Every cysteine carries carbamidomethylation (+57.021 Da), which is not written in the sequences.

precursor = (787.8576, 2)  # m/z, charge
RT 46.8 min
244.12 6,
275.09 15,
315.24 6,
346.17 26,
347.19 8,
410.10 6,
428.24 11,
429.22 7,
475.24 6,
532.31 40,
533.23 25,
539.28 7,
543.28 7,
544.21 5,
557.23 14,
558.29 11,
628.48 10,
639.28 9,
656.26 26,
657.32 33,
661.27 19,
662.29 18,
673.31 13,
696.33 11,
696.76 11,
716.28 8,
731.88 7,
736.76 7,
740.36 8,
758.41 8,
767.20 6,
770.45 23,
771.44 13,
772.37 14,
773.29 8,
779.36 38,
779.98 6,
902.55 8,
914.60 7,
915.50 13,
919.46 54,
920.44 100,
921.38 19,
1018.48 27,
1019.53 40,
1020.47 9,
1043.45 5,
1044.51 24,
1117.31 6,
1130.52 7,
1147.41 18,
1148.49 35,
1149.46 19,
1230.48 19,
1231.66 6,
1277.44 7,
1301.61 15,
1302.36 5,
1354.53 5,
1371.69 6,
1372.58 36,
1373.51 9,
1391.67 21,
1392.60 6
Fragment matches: y3 (275.09), y4 (346.17), y5 (475.24), y6 (532.31), y7 (661.27), y9 (919.46), y10 (1018.48), y11 (1147.41), b5 (428.24), b6 (557.23), b7 (656.26), b10 (1043.45), b14 (1371.69), y8-H2O (772.37), y11-NH3 (1130.52), y14-H2O (1372.58), b5-H2O (410.10), b6-H2O (539.28), b8-H2O (767.20), b14-NH3 (1354.53), b7-NH3 or y12++ (639.28)
Matches:
* LAGGEEVEEEGEAAGK: very strong
Chemical formula: C64H103N17O29
Precursor error: -6.4 ppm
Share of listed intensity explained: 35%
Bond coverage: 9 of 15
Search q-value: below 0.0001
Observed mass: 1573.701 Da

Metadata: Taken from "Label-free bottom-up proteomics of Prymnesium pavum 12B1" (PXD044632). Sample source (organism): Prymnesium parvum. Recorded for this sample: strain: 12B1; material: lyophilized cell pellet; extract: tryptic peptides (urea/SDS lysate). Peptides were generated by digestion with trypsin. The spectra come from Orbitrap Fusion, and fragmentation was by CID. Fragment masses are of low resolution, good to about 0.5 m/z.